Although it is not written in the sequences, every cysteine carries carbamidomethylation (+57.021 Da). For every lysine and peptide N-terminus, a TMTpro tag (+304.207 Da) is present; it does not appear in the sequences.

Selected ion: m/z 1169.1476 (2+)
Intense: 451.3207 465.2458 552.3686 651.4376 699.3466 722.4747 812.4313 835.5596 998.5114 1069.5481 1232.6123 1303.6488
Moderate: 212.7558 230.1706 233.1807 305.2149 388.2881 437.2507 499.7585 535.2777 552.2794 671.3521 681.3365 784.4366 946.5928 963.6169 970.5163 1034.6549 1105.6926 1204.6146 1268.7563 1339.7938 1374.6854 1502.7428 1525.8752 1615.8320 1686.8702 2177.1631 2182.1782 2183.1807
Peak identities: 451.32 [y1], 552.37 [y2], 651.44 [y3], 722.47 [y4], 835.56 [y5], 963.62 [y6], 1034.65 [y7], 1105.69 [y8], 1268.76 [y9], 1339.79 [y10], 1525.88 [y11], 465.25 [b1], 552.28 [b2], 699.35 [b3], 812.43 [b4], 998.51 [b5], 1069.55 [b6], 1232.61 [b7], 1303.65 [b8], 1374.69 [b9], 1502.74 [b10], 1615.83 [b11], 1686.87 [b12], 946.59 [y6-NH3], 681.34 [b3-H2O], 437.25 [a1], 671.35 [a3], 784.44 [a4], 970.52 [a5], 1204.61 [a7], 305.21 [intact tag]
Candidates, best first:
- CSFLWAYAAQLAVTK (confidence 0.99)
PTMs: only the fixed ones
Chemical formula: C97[13C]14H171N21[15N]4O27S
Error: -1.8 ppm
Intensity explained: 89%
Cleavages seen: 14 of 14
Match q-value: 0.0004
Measured neutral mass: 2336.281 Da
Order not shown by the fragments: none

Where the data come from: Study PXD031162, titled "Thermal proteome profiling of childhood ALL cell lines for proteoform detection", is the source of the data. Sample source (organism): Homo sapiens. Sample conditions: material: cells; health: childhood B cell precursor acute lymphoblastic leukemia; extract: soluble protein after heat treatment; fraction: 56. Proteolysis: trypsin. Note that the data were acquired on Q Exactive HF with HCD fragmentation.